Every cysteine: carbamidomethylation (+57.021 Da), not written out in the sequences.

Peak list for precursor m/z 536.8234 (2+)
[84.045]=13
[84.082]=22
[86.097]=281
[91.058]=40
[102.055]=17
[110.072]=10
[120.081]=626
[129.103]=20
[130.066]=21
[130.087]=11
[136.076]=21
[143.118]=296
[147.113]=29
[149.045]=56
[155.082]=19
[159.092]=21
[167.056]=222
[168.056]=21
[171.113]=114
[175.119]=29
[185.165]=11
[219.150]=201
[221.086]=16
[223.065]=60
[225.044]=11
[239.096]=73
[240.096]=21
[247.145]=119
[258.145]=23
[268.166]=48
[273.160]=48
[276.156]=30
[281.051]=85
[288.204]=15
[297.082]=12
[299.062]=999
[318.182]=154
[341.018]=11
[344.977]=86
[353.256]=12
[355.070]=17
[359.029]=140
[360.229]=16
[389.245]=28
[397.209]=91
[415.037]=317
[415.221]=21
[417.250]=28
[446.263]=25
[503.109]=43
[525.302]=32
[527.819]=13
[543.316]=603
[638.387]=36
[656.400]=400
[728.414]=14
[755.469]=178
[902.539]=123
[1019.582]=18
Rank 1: GLFVLPGLEK - 99%
Modifications: none; Chemical formula: C52H85N11O13; Calculated monoisotopic mass: 1071.6328 Da; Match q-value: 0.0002; Neutral mass: 1071.632 Da; Stretches of unproven order: G1-L2
Identified fragments: 120.081: imm(F), 543.316: y5, 656.400: y6, 143.118: a2, 86.097: imm(L/I), 219.150: int FV-CO, 755.469: y7, 318.182: b3, 902.539: y8, 247.145: int FV, 171.113: b2, 397.209: int PGLE, 268.166: int LPG, 638.387: y6-H2O, 525.302: y5-H2O, 276.156: y2, 147.113: y1, 417.250: b4, 389.245: y3, 446.263: y4, 258.145: y2-H2O, 84.082: imm(K-NH3), 129.103: y1-H2O, 155.082: int PG, 102.055: imm(E), 360.229: int LFV, 84.045: imm(E-H2O), 527.819: p-H2O++, 130.087: y1-NH3

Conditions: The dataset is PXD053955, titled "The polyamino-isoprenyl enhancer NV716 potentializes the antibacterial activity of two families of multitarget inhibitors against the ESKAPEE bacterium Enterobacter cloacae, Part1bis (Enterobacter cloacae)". Species: Enterobacter cloacae. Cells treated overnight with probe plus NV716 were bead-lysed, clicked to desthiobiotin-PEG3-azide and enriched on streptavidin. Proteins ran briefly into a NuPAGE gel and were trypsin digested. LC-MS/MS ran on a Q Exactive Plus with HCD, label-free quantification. Conditions of this sample: strain: ATCC 23355; material: cell lysate; extract: streptavidin enrichment of click-labelled proteins. The enzyme used for digestion was trypsin. The spectra were recorded on Q Exactive Plus. These are deconvoluted peaks, so an ion of higher charge, the precursor included, can appear at its 1+ m/z.